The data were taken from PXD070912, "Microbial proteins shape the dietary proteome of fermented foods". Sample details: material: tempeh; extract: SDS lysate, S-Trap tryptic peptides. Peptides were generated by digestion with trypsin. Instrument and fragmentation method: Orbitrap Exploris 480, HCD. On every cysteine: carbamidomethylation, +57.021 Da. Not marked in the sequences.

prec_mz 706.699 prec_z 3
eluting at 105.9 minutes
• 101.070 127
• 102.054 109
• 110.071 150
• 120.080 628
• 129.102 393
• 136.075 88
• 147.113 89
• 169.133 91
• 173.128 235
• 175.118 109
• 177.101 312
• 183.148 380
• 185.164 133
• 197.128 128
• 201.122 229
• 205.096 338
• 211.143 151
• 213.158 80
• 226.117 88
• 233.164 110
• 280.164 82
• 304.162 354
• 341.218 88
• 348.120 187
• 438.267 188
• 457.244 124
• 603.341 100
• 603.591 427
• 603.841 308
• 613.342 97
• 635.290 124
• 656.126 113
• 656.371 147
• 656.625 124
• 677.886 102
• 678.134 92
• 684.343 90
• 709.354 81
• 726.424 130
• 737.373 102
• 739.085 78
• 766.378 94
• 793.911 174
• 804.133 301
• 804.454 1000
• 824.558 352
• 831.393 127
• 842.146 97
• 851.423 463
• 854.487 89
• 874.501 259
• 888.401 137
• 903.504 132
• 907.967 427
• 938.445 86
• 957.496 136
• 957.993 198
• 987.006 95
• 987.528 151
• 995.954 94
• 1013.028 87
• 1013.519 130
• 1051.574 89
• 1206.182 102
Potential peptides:
- GFVIDIEETEMKLRPPFP | 90%
Calculated monoisotopic mass: 2117.0867 Da | Bonds covered: 8 of 17 | Order not fixed by the main ion series: G1-F2, E7-K12, P15-P18
What each peak is: imm(E) = 102.05, imm(F) = 120.08, a2 = 177.10, b2 = 205.10, b3 = 304.16, y4 = 457.24, y5 = 613.34, y6 = 726.42, y12(2+) = 737.37, y13(2+) = 793.91, y14(2+) = 851.42, y15(2+) = 907.97, y16(2+) = 957.50, y16(2+) 13C = 957.99